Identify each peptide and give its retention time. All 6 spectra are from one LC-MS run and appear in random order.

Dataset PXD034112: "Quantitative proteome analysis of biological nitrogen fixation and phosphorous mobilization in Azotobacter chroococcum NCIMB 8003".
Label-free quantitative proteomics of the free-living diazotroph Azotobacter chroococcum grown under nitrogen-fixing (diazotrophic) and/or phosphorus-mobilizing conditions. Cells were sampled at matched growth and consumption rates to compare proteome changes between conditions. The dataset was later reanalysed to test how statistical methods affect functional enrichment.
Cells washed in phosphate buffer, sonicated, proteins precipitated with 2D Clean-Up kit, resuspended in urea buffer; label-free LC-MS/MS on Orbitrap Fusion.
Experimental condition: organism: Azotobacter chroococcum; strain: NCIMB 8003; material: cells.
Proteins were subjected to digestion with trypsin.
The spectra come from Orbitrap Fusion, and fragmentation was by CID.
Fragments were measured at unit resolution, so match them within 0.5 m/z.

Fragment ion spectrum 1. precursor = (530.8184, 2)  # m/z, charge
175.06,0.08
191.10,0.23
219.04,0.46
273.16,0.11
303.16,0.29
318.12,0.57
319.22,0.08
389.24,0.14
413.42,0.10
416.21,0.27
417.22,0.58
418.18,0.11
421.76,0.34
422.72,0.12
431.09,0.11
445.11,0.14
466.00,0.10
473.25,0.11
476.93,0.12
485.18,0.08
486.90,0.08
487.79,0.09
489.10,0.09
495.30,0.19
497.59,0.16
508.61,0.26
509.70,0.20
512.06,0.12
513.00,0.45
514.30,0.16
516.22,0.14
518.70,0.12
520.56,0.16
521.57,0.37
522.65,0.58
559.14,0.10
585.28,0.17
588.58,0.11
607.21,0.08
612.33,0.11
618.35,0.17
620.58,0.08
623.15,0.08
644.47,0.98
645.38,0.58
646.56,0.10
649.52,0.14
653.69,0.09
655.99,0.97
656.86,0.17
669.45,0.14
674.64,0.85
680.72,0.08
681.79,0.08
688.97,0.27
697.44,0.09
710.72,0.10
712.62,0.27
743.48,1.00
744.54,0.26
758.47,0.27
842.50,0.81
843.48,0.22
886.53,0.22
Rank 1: AFVVDLLQR (confidence 0.99)
Matched peaks:
175.06,0.08 y1
191.10,0.23 a2
219.04,0.46 b2
273.16,0.11 unassigned
303.16,0.29 y2
318.12,0.57 b3
319.22,0.08 unassigned
389.24,0.14 unassigned
413.42,0.10 unassigned
416.21,0.27 y3
417.22,0.58 b4
418.18,0.11 b4 isotope
421.76,0.34 y7^2+
422.72,0.12 unassigned
431.09,0.11 unassigned
445.11,0.14 unassigned
466.00,0.10 unassigned
473.25,0.11 unassigned
476.93,0.12 unassigned
485.18,0.08 unassigned
486.90,0.08 unassigned
487.79,0.09 unassigned
489.10,0.09 unassigned
495.30,0.19 y8^2+
497.59,0.16 unassigned
508.61,0.26 unassigned
509.70,0.20 unassigned
512.06,0.12 unassigned
513.00,0.45 unassigned
514.30,0.16 b5-H2O
516.22,0.14 unassigned
518.70,0.12 unassigned
520.56,0.16 unassigned
521.57,0.37 precursor-H2O^2+
522.65,0.58 unassigned
559.14,0.10 unassigned
585.28,0.17 unassigned
588.58,0.11 unassigned
607.21,0.08 unassigned
612.33,0.11 unassigned
618.35,0.17 unassigned
620.58,0.08 unassigned
623.15,0.08 unassigned
644.47,0.98 y5
645.38,0.58 unassigned
646.56,0.10 unassigned
649.52,0.14 unassigned
653.69,0.09 unassigned
655.99,0.97 unassigned
656.86,0.17 unassigned
669.45,0.14 unassigned
674.64,0.85 unassigned
680.72,0.08 unassigned
681.79,0.08 unassigned
688.97,0.27 unassigned
697.44,0.09 unassigned
710.72,0.10 unassigned
712.62,0.27 unassigned
743.48,1.00 y6
744.54,0.26 y6 isotope
758.47,0.27 b7
842.50,0.81 y7
843.48,0.22 y7 isotope
886.53,0.22 b8
Elution time: 66.8 minutes

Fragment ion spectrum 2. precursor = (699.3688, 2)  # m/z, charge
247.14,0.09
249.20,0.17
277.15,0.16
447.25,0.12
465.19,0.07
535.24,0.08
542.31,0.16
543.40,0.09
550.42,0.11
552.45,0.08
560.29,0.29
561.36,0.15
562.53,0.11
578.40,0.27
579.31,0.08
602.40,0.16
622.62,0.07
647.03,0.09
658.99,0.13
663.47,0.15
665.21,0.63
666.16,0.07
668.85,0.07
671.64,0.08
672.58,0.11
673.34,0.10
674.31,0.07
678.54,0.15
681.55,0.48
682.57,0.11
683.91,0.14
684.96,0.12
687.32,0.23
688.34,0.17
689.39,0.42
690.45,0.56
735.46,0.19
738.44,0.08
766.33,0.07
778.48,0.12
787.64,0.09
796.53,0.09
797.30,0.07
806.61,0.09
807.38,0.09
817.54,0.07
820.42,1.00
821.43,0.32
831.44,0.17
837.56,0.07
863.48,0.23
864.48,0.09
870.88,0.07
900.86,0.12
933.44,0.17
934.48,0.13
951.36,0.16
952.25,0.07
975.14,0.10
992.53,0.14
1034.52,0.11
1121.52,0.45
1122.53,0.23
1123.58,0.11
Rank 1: YLSTIMSPWATK (confidence 0.99)
Matched peaks:
247.14,0.09 unassigned
249.20,0.17 a2
277.15,0.16 b2
447.25,0.12 b4-H2O
465.19,0.07 b4
535.24,0.08 unassigned
542.31,0.16 unassigned
543.40,0.09 unassigned
550.42,0.11 a5
552.45,0.08 y10-H2O^2+
560.29,0.29 b5-H2O
561.36,0.15 unassigned
562.53,0.11 unassigned
578.40,0.27 b5
579.31,0.08 b5 isotope
602.40,0.16 y5
622.62,0.07 unassigned
647.03,0.09 unassigned
658.99,0.13 unassigned
663.47,0.15 unassigned
665.21,0.63 unassigned
666.16,0.07 unassigned
668.85,0.07 unassigned
671.64,0.08 unassigned
672.58,0.11 unassigned
673.34,0.10 unassigned
674.31,0.07 unassigned
678.54,0.15 unassigned
681.55,0.48 unassigned
682.57,0.11 unassigned
683.91,0.14 unassigned
684.96,0.12 unassigned
687.32,0.23 unassigned
688.34,0.17 unassigned
689.39,0.42 y6
690.45,0.56 precursor-H2O^2+
735.46,0.19 unassigned
738.44,0.08 unassigned
766.33,0.07 unassigned
778.48,0.12 b7-H2O
787.64,0.09 unassigned
796.53,0.09 b7
797.30,0.07 unassigned
806.61,0.09 unassigned
807.38,0.09 unassigned
817.54,0.07 unassigned
820.42,1.00 y7
821.43,0.32 y7 isotope
831.44,0.17 unassigned
837.56,0.07 unassigned
863.48,0.23 unassigned
864.48,0.09 unassigned
870.88,0.07 unassigned
900.86,0.12 unassigned
933.44,0.17 y8
934.48,0.13 unassigned
951.36,0.16 unassigned
952.25,0.07 unassigned
975.14,0.10 unassigned
992.53,0.14 unassigned
1034.52,0.11 y9
1121.52,0.45 y10
1122.53,0.23 y10 isotope
1123.58,0.11 unassigned
Elution time: 64.8 minutes

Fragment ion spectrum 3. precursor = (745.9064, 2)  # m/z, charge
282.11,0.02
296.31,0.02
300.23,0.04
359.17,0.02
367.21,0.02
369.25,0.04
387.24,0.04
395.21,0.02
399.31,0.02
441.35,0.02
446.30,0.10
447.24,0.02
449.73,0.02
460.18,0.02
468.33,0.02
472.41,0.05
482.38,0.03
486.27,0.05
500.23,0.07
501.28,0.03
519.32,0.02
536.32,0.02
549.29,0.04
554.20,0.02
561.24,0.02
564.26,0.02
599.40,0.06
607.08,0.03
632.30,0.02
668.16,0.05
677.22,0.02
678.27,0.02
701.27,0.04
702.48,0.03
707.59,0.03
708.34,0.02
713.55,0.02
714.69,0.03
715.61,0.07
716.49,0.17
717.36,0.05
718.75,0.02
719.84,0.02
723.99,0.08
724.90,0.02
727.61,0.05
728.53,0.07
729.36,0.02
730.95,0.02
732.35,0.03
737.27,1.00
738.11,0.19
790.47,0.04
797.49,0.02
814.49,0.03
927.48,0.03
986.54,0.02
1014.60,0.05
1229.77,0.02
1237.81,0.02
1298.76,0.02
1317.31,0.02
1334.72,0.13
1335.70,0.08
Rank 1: RPFYHLTVTNSR (confidence 0.99)
Matched peaks:
282.11,0.02 unassigned
296.31,0.02 unassigned
300.23,0.04 unassigned
359.17,0.02 y3-NH3
367.21,0.02 unassigned
369.25,0.04 unassigned
387.24,0.04 unassigned
395.21,0.02 unassigned
399.31,0.02 unassigned
441.35,0.02 unassigned
446.30,0.10 unassigned
447.24,0.02 unassigned
449.73,0.02 unassigned
460.18,0.02 unassigned
468.33,0.02 unassigned
472.41,0.05 unassigned
482.38,0.03 unassigned
486.27,0.05 unassigned
500.23,0.07 unassigned
501.28,0.03 unassigned
519.32,0.02 unassigned
536.32,0.02 unassigned
549.29,0.04 unassigned
554.20,0.02 unassigned
561.24,0.02 unassigned
564.26,0.02 unassigned
599.40,0.06 unassigned
607.08,0.03 unassigned
632.30,0.02 unassigned
668.16,0.05 unassigned
677.22,0.02 unassigned
678.27,0.02 unassigned
701.27,0.04 b5
702.48,0.03 unassigned
707.59,0.03 unassigned
708.34,0.02 unassigned
713.55,0.02 unassigned
714.69,0.03 unassigned
715.61,0.07 unassigned
716.49,0.17 unassigned
717.36,0.05 unassigned
718.75,0.02 unassigned
719.84,0.02 unassigned
723.99,0.08 unassigned
724.90,0.02 unassigned
727.61,0.05 unassigned
728.53,0.07 unassigned
729.36,0.02 unassigned
730.95,0.02 unassigned
732.35,0.03 unassigned
737.27,1.00 precursor-H2O^2+
738.11,0.19 unassigned
790.47,0.04 y7
797.49,0.02 unassigned
814.49,0.03 b6
927.48,0.03 y8
986.54,0.02 unassigned
1014.60,0.05 b8
1229.77,0.02 unassigned
1237.81,0.02 unassigned
1298.76,0.02 unassigned
1317.31,0.02 unassigned
1334.72,0.13 y11
1335.70,0.08 y11 isotope
Elution time: 32.1 minutes

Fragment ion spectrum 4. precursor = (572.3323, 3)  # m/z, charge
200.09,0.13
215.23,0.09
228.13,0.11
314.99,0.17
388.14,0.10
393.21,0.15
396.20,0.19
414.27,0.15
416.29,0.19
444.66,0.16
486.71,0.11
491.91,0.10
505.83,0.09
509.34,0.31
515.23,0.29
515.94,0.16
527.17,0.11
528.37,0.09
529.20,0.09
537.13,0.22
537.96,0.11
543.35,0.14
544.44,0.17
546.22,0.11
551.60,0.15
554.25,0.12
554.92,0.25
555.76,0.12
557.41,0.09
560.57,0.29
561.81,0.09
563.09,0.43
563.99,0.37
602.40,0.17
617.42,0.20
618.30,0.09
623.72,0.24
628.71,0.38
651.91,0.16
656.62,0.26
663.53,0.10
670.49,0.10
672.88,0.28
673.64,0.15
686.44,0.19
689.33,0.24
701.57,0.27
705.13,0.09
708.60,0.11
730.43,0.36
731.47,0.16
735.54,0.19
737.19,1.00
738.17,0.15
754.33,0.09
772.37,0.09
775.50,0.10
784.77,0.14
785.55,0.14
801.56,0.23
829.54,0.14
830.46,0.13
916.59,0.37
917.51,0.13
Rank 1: IEKVTDVLKEGQEVK (confidence 0.99)
Matched peaks:
200.09,0.13 unassigned
215.23,0.09 a2
228.13,0.11 unassigned
314.99,0.17 unassigned
388.14,0.10 unassigned
393.21,0.15 b7^2+
396.20,0.19 unassigned
414.27,0.15 unassigned
416.29,0.19 unassigned
444.66,0.16 unassigned
486.71,0.11 unassigned
491.91,0.10 unassigned
505.83,0.09 unassigned
509.34,0.31 unassigned
515.23,0.29 unassigned
515.94,0.16 unassigned
527.17,0.11 unassigned
528.37,0.09 unassigned
529.20,0.09 unassigned
537.13,0.22 unassigned
537.96,0.11 unassigned
543.35,0.14 y5-NH3 or a5
544.44,0.17 unassigned
546.22,0.11 unassigned
551.60,0.15 unassigned
554.25,0.12 unassigned
554.92,0.25 unassigned
555.76,0.12 unassigned
557.41,0.09 unassigned
560.57,0.29 unassigned
561.81,0.09 unassigned
563.09,0.43 unassigned
563.99,0.37 unassigned
602.40,0.17 unassigned
617.42,0.20 unassigned
618.30,0.09 unassigned
623.72,0.24 y11^2+
628.71,0.38 unassigned
651.91,0.16 unassigned
656.62,0.26 unassigned
663.53,0.10 unassigned
670.49,0.10 unassigned
672.88,0.28 y12^2+
673.64,0.15 unassigned
686.44,0.19 b6
689.33,0.24 y6
701.57,0.27 unassigned
705.13,0.09 unassigned
708.60,0.11 unassigned
730.43,0.36 unassigned
731.47,0.16 unassigned
735.54,0.19 b13^2+
737.19,1.00 y13^2+
738.17,0.15 unassigned
754.33,0.09 unassigned
772.37,0.09 unassigned
775.50,0.10 unassigned
784.77,0.14 unassigned
785.55,0.14 unassigned
801.56,0.23 y14^2+
829.54,0.14 unassigned
830.46,0.13 unassigned
916.59,0.37 unassigned
917.51,0.13 unassigned
Elution time: 42.2 minutes

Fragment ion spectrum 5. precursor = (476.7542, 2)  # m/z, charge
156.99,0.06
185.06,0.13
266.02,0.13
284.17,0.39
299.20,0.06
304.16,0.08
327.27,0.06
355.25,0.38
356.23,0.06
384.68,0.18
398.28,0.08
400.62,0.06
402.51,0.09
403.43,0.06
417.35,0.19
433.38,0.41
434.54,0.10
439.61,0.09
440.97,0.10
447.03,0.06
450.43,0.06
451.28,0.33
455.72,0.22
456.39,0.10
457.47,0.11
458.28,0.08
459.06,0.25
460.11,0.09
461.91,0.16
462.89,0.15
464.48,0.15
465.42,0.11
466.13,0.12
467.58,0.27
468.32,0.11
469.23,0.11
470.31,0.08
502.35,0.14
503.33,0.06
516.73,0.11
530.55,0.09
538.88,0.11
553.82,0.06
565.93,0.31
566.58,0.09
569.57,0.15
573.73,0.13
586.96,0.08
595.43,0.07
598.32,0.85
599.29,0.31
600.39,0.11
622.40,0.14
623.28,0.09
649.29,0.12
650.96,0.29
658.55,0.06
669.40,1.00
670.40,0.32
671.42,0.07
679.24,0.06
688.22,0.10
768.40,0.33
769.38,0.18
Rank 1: SPVAFFER (confidence 0.99)
Matched peaks:
156.99,0.06 unassigned
185.06,0.13 b2
266.02,0.13 unassigned
284.17,0.39 b3
299.20,0.06 unassigned
304.16,0.08 y2
327.27,0.06 a4
355.25,0.38 b4
356.23,0.06 b4 isotope
384.68,0.18 unassigned
398.28,0.08 unassigned
400.62,0.06 unassigned
402.51,0.09 unassigned
403.43,0.06 unassigned
417.35,0.19 unassigned
433.38,0.41 y7^2+
434.54,0.10 unassigned
439.61,0.09 unassigned
440.97,0.10 unassigned
447.03,0.06 unassigned
450.43,0.06 unassigned
451.28,0.33 y3
455.72,0.22 unassigned
456.39,0.10 unassigned
457.47,0.11 unassigned
458.28,0.08 unassigned
459.06,0.25 unassigned
460.11,0.09 unassigned
461.91,0.16 unassigned
462.89,0.15 unassigned
464.48,0.15 unassigned
465.42,0.11 unassigned
466.13,0.12 unassigned
467.58,0.27 unassigned
468.32,0.11 unassigned
469.23,0.11 unassigned
470.31,0.08 unassigned
502.35,0.14 b5
503.33,0.06 b5 isotope
516.73,0.11 unassigned
530.55,0.09 unassigned
538.88,0.11 unassigned
553.82,0.06 unassigned
565.93,0.31 unassigned
566.58,0.09 unassigned
569.57,0.15 unassigned
573.73,0.13 unassigned
586.96,0.08 unassigned
595.43,0.07 unassigned
598.32,0.85 y4
599.29,0.31 y4 isotope
600.39,0.11 unassigned
622.40,0.14 unassigned
623.28,0.09 unassigned
649.29,0.12 b6
650.96,0.29 unassigned
658.55,0.06 unassigned
669.40,1.00 y5
670.40,0.32 y5 isotope
671.42,0.07 unassigned
679.24,0.06 unassigned
688.22,0.10 unassigned
768.40,0.33 y6
769.38,0.18 y6 isotope
Elution time: 52.4 minutes

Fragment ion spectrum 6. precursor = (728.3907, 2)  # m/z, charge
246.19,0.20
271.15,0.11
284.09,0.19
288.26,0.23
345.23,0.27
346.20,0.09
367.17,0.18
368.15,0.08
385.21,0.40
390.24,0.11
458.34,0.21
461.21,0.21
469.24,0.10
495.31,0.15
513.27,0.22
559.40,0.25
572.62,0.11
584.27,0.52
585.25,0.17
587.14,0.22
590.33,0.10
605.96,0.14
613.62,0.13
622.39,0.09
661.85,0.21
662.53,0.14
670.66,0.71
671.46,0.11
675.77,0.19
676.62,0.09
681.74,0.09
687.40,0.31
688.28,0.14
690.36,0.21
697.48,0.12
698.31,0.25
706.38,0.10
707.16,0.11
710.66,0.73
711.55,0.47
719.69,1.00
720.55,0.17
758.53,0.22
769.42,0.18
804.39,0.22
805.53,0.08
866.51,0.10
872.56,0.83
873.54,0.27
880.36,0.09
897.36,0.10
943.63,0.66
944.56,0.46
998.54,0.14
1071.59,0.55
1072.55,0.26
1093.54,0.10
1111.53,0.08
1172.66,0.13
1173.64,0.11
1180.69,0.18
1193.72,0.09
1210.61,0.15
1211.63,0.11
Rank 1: DPATQANAQTLVAR (confidence 0.99)
Matched peaks:
246.19,0.20 y2
271.15,0.11 unassigned
284.09,0.19 b3
288.26,0.23 unassigned
345.23,0.27 y3
346.20,0.09 unassigned
367.17,0.18 b4-H2O
368.15,0.08 unassigned
385.21,0.40 b4
390.24,0.11 unassigned
458.34,0.21 y4
461.21,0.21 unassigned
469.24,0.10 unassigned
495.31,0.15 b5-H2O
513.27,0.22 b5
559.40,0.25 y5
572.62,0.11 unassigned
584.27,0.52 b6
585.25,0.17 b6 isotope
587.14,0.22 unassigned
590.33,0.10 unassigned
605.96,0.14 unassigned
613.62,0.13 unassigned
622.39,0.09 y12^2+
661.85,0.21 unassigned
662.53,0.14 unassigned
670.66,0.71 unassigned
671.46,0.11 unassigned
675.77,0.19 unassigned
676.62,0.09 unassigned
681.74,0.09 unassigned
687.40,0.31 y6
688.28,0.14 y6 isotope
690.36,0.21 unassigned
697.48,0.12 unassigned
698.31,0.25 b7
706.38,0.10 unassigned
707.16,0.11 unassigned
710.66,0.73 unassigned
711.55,0.47 unassigned
719.69,1.00 precursor-H2O^2+
720.55,0.17 unassigned
758.53,0.22 y7
769.42,0.18 b8
804.39,0.22 unassigned
805.53,0.08 unassigned
866.51,0.10 unassigned
872.56,0.83 y8
873.54,0.27 y8 isotope
880.36,0.09 b9-NH3
897.36,0.10 b9
943.63,0.66 y9
944.56,0.46 y9 isotope
998.54,0.14 b10
1071.59,0.55 y10
1072.55,0.26 y10 isotope
1093.54,0.10 b11-H2O
1111.53,0.08 b11
1172.66,0.13 y11
1173.64,0.11 y11 isotope
1180.69,0.18 unassigned
1193.72,0.09 unassigned
1210.61,0.15 b12
1211.63,0.11 b12 isotope
Elution time: 41.7 minutes